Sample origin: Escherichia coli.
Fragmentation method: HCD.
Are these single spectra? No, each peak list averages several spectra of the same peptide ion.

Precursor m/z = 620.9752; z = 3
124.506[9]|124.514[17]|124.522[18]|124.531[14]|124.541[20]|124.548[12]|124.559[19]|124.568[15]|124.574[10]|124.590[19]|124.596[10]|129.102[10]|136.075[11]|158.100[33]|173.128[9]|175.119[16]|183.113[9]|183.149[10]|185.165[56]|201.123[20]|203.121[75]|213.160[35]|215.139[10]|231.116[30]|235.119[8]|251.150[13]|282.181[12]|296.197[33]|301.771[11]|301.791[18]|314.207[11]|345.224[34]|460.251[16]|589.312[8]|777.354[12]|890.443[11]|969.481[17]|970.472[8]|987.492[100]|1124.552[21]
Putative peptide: MVVT[+79.9663]LIHPIAMDDGLR (confidence 0.99)
Calculated monoisotopic mass: 1859.9039 Da; Backbone bonds with an ion: 8 of 15; Order not shown by the fragments: M1-V2, V3-I6, A10-D12, G14-L15
Assignments:
mz,ion
175.119,y1+
203.121,a2+
231.116,b2+
235.119,int(HP)
251.150,int(IH)
282.181,int(PIA)
345.224,y3+
460.251,y4+
777.354,y7+
890.443,y8+
969.481,y9-H2O+
970.472,y9-NH3+
987.492,y9+
1124.552,y10+